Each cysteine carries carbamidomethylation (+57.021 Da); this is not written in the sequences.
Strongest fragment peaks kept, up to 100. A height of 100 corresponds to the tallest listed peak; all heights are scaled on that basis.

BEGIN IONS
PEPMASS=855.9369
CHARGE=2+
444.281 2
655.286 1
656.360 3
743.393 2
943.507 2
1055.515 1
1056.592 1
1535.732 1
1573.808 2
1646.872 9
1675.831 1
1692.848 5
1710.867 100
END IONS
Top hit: HQM[+15.9949]LEISLSPDSPLK (very likely, 90%)
PTMs: oxidation on M3 | Molecular formula: C74H123N19O25S | Error: -3.8 ppm | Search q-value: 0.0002 | Protein: NFATC2-interacting protein (Nfatc2ip, O09130) | Position in protein: 351-365 | Neutral mass: 1709.859 Da | Order not shown by the fragments: Q2-E5, S7-L8, P10-D11, S12-K15
Annotated peaks: 444.281 is y4; 655.286 is b5; 656.360 is y6; 743.393 is y7; 943.507 is y9; 1055.515 is b9; 1056.592 is y10; 1573.808 is y14; 1710.867 is parent

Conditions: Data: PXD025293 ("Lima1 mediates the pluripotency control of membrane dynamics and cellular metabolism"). organism=Mus musculus. Sample conditions: treatment: proximity-dependent biotinylation of Lima1 interactors; extract: anti-biotin antibody enrichment of biotinylated peptides. The proteins were cleaved with trypsin. Acquisition instrument: timsTOF Pro. Charge deconvolution was applied to those fragments whose charge was readable.